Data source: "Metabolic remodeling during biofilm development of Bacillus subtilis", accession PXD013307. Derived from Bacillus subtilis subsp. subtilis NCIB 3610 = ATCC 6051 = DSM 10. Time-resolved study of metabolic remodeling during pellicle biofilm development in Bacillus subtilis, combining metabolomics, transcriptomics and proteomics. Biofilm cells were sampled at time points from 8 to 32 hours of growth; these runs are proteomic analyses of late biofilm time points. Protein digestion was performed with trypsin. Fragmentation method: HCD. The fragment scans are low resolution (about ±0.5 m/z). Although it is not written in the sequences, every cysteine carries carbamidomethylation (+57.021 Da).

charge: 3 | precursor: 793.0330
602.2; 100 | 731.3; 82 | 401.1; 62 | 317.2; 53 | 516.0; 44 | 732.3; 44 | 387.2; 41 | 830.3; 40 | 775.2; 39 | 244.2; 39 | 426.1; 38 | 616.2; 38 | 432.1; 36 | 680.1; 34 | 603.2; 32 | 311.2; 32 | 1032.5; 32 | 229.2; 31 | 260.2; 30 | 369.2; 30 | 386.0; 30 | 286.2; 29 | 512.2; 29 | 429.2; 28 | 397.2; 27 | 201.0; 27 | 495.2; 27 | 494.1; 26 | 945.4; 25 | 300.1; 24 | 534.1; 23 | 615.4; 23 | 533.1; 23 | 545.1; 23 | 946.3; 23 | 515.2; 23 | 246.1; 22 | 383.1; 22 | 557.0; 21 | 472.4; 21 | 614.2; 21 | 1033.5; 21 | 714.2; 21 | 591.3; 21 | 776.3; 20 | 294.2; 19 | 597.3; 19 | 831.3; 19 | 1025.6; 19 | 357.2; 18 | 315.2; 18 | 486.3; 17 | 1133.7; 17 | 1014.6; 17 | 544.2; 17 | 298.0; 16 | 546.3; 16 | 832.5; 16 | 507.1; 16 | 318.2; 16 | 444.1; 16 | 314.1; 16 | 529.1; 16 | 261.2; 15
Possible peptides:
1. EAQDLGFAEADPTSDVEGLDAAR (almost certain, 99%)
Calculated mass: 2376.0717 Da
Mass error: +2.3 ppm
Intensity explained: 37%
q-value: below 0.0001
Protein match: Homoserine dehydrogenase (hom, P19582)
Protein positions: 182-204
Explained peaks:
602.2; 100 y6 | 731.3; 82 y7 | 401.1; 62 unassigned | 317.2; 53 y3 | 516.0; 44 unassigned | 732.3; 44 y7 M+1 | 387.2; 41 unassigned | 830.3; 40 y8 | 775.2; 39 unassigned | 244.2; 39 unassigned | 426.1; 38 b4-H2O | 616.2; 38 y12^2+ | 432.1; 36 y4 | 680.1; 34 unassigned | 603.2; 32 y6 M+1 | 311.2; 32 unassigned | 1032.5; 32 y10 or b10 | 229.2; 31 unassigned | 260.2; 30 unassigned | 369.2; 30 unassigned | 386.0; 30 unassigned | 286.2; 29 unassigned | 512.2; 29 unassigned | 429.2; 28 unassigned | 397.2; 27 unassigned | 201.0; 27 b2 | 495.2; 27 unassigned | 494.1; 26 unassigned | 945.4; 25 y9 | 300.1; 24 y3-NH3 | 534.1; 23 unassigned | 615.4; 23 unassigned | 533.1; 23 unassigned | 545.1; 23 y5 | 946.3; 23 unassigned | 515.2; 23 unassigned | 246.1; 22 y2 | 383.1; 22 unassigned | 557.0; 21 unassigned | 472.4; 21 unassigned | 614.2; 21 b6 | 1033.5; 21 unassigned | 714.2; 21 unassigned | 591.3; 21 unassigned | 776.3; 20 unassigned | 294.2; 19 unassigned | 597.3; 19 unassigned | 831.3; 19 y8 M+1 | 1025.6; 19 unassigned | 357.2; 18 unassigned | 315.2; 18 unassigned | 486.3; 17 unassigned | 1133.7; 17 unassigned | 1014.6; 17 unassigned | 544.2; 17 unassigned | 298.0; 16 unassigned | 546.3; 16 unassigned | 832.5; 16 unassigned | 507.1; 16 unassigned | 318.2; 16 unassigned | 444.1; 16 b4 | 314.1; 16 unassigned | 529.1; 16 unassigned | 261.2; 15 unassigned